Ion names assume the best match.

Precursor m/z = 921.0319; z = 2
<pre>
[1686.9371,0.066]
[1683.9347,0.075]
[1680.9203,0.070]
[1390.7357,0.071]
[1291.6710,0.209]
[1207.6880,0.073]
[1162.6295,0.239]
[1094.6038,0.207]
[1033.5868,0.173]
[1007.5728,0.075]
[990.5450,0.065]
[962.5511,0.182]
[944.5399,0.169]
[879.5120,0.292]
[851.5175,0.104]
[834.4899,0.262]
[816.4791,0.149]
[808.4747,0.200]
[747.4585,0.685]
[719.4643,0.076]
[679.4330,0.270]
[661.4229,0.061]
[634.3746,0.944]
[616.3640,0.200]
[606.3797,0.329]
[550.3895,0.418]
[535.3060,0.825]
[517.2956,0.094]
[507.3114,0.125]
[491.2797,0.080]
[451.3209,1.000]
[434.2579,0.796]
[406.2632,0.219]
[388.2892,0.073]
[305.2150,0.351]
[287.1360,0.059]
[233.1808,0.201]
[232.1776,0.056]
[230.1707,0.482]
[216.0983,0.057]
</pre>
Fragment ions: 216.0983 is int SQ; 287.1360 is int SQA; 305.2150 is intact tag; 406.2632 is a1; 434.2579 is b1; 451.3209 is y1; 507.3114 is a2; 517.2956 is b2-H2O; 535.3060 is b2; 550.3895 is y2; 606.3797 is a3; 616.3640 is b3-H2O; 634.3746 is b3; 661.4229 is y3-H2O; 679.4330 is y3; 719.4643 is a4; 747.4585 is b4; 808.4747 is y4; 816.4791 is b5-H2O; 834.4899 is b5; 879.5120 is y5; 944.5399 is b6-H2O; 962.5511 is b6; 990.5450 is y6-NH3; 1007.5728 is y6; 1033.5868 is b7; 1094.6038 is y7; 1162.6295 is b8; 1207.6880 is y8; 1291.6710 is b9; 1390.7357 is b10
Shortlist:
* (tmtpro)-ETVLSQAEEVK(tmtpro) | firm
Mass error: +2.9 ppm
Matched intensity: 88%
Bond coverage: 10 of 10
Protein: A-kinase anchor protein 5 (Akap5, P24587)
Residues: 363-373
Residues whose order the peaks leave open: none

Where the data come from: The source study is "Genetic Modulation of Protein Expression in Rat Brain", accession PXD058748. Biological source: Rattus norvegicus. Digestion of the proteins employed trypsin. The peptide ions were fragmented by HCD; the mass spectrometer was Orbitrap Fusion.